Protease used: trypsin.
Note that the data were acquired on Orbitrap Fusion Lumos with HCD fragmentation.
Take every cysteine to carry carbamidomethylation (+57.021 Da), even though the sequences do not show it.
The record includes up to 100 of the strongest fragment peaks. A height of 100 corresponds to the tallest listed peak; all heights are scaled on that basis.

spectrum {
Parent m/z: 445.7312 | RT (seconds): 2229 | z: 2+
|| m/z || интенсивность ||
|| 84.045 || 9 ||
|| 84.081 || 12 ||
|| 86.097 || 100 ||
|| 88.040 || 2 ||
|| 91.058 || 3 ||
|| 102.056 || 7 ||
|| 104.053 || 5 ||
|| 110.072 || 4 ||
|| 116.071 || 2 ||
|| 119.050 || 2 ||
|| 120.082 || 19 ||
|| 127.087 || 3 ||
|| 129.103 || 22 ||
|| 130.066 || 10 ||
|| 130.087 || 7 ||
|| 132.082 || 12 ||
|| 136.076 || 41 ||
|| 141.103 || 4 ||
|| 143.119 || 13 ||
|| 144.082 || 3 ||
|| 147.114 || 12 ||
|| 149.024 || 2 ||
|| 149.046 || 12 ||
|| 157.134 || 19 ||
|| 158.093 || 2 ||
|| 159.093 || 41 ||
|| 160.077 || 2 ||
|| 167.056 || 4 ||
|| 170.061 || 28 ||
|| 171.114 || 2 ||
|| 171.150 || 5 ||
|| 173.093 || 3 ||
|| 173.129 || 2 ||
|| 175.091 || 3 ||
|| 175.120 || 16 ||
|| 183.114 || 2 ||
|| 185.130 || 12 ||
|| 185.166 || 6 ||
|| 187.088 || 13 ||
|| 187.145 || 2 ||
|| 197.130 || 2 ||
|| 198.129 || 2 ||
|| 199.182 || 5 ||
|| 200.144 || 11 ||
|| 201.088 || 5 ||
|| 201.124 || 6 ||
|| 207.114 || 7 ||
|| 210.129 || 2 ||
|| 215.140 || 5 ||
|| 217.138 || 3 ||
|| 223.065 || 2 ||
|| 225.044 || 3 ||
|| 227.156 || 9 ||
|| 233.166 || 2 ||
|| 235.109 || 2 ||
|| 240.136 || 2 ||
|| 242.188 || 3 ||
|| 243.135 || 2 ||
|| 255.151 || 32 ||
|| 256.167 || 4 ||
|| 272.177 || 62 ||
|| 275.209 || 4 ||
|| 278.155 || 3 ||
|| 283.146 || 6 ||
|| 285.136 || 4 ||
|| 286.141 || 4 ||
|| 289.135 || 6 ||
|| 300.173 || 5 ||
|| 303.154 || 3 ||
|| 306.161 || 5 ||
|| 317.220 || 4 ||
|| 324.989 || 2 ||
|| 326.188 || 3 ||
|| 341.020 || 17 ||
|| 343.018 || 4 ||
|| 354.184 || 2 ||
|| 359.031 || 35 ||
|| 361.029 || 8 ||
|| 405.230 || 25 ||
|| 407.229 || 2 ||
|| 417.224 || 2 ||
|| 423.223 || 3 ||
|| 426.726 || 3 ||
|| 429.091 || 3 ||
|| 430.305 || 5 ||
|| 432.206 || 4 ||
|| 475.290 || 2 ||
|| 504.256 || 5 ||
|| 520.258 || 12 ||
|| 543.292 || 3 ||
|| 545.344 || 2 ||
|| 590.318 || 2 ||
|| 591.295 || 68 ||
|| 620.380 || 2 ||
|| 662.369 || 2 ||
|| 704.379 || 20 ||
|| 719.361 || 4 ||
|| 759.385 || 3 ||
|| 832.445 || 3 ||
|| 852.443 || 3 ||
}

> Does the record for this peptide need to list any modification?
None to report.

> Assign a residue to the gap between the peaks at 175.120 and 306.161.
With a residue mass of 131.040, methionine (M) matches the gap of 131.041.

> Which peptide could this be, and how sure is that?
{"WIADVMR": "99%"}

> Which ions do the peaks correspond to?
86.097	imm(L/I)
591.295	y5
272.177	a2
159.093	imm(W)
405.230	y3
704.379	y6
175.120	y1
520.258	y4
289.135	y2-NH3
104.053	imm(M)
306.161	y2
300.173	b2
286.141	int ADV
88.040	imm(D)
158.093	y1-NH3

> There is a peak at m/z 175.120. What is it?
At m/z 175.120: y1, corresponding to the last residue (R), charge 1+.

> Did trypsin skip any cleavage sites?
Missed cleavages: none.

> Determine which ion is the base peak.
m/z 86.097 = imm(L/I); the immonium ion of leucine or isoleucine.

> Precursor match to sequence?
With a calculated m/z of 445.7313, the error comes to -0.2 ppm.